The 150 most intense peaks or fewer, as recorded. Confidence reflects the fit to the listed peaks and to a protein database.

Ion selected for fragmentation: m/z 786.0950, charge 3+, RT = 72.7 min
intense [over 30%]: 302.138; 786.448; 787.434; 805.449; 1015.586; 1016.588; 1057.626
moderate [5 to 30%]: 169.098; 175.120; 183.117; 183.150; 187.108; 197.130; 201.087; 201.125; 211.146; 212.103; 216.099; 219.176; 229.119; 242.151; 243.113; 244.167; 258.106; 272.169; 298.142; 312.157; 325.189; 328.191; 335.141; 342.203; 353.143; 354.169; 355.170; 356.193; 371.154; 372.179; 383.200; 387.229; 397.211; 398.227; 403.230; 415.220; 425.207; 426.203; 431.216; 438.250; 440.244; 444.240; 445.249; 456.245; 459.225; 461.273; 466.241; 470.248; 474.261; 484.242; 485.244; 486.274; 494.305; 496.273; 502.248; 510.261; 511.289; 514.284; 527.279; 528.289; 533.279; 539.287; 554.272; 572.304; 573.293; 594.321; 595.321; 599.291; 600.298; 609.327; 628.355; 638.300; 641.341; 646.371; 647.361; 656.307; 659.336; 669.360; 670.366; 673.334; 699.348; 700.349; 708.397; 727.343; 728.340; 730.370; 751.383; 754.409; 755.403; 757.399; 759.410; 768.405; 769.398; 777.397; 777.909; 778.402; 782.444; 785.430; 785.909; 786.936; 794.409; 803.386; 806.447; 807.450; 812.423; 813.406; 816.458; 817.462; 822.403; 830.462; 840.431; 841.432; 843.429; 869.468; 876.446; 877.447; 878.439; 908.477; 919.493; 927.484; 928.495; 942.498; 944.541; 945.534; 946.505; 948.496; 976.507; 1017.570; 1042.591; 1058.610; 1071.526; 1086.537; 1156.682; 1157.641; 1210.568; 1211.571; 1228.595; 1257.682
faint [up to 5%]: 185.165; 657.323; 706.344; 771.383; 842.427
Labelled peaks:
494.305  y4
609.327  y5 +D
708.397  y6 +V
805.449  y7 +P
403.230  y7(2+)
1015.586  y9 +PL
201.087  b2 +EA
302.138  b3 +T
502.248  b5 +SI
803.386  b8 +PGF
1228.595  b13
919.493  y18-NH3(2+)
371.154  b4-H2O
484.242  b5-H2O
1210.568  b13-H2O
474.261  a5
242.151  GAI internal
298.142  PAE internal
312.157  PVD internal
426.203  PAEGA internal
459.225  PVDF internal
539.287  PAEGAI internal
669.360  PLPVDF internal
485.244  b5-H2O isotope
670.366  PLPVDF internal isotope
806.447  y7 isotope
807.450  y7 2nd isotope
1016.588  y9 isotope
1211.571  b13-H2O isotope
Putative IDs:
1) EATSIPGFPAEGAIPLPVDFLSK	0.90
Modified residues: none
Elemental formula: C110H170N24O33
Calculated monoisotopic mass: 2355.2362 Da
Explained intensity: 31%
Backbone bonds with an ion: 10 of 22
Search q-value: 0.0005
Protein match: Microtubule-associated protein tau (MAPT, P10636)
Protein positions: 252-274
Neutral mass: 2355.263 Da
Stretches of unproven order: E1-A2, S4-I5, P6-F8, P9-A13, P15-L16, F20-K23

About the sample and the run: The analysed material came from Homo sapiens. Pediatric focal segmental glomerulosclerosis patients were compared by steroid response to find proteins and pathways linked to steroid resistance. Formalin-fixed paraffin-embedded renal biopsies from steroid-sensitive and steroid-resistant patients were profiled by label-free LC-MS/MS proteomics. The enzyme used for digestion was trypsin. Acquisition: HCD on Q Exactive HF.